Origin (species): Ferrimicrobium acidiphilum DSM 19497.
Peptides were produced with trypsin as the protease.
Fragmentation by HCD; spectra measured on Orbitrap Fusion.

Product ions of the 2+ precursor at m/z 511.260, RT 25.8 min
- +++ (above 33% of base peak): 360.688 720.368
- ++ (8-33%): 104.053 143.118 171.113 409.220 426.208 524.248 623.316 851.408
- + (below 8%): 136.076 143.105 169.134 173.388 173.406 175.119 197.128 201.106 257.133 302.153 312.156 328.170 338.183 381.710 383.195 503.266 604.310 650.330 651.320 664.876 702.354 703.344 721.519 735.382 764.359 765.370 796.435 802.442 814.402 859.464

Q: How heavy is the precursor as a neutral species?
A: Take the m/z, subtract 1.00728, multiply what remains by 2, and you get 1020.505 Da.

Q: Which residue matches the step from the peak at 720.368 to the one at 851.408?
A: That is a gap of 131.040, so it matches methionine (M) (residue mass 131.040).

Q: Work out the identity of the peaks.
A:
* 175.119 = y1 +R
* 338.183 = y2 +Y
* 409.220 = y3 +A
* 524.248 = y4 +D
* 623.316 = y5 +V
* 720.368 = y6 +P
* 360.688 = y6++
* 851.408 = y7 +M
* 426.208 = y7++
* 171.113 = b2 +AV
* 302.153 = b3 +M
* 702.354 = y6-H2O
* 703.344 = y6-NH3
* 143.118 = a2
* 169.134 = PV-CO internal
* 197.128 = PV internal
* 312.156 = PVD internal
* 328.170 = VMP internal
* 383.195 = PVDA internal
* 104.053 = imm. M
* 136.076 = imm. Y

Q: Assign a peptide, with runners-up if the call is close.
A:
1) AVMPVDAYR [confident, 99%]

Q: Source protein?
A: 18 kDa heat shock protein (FEAC_27360, A0A0D8FTF7), residues 25 to 33.

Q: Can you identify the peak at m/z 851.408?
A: The m/z 851.408 peak is y7, meaning the last 7 residues (MPVDAYR), charge 1+.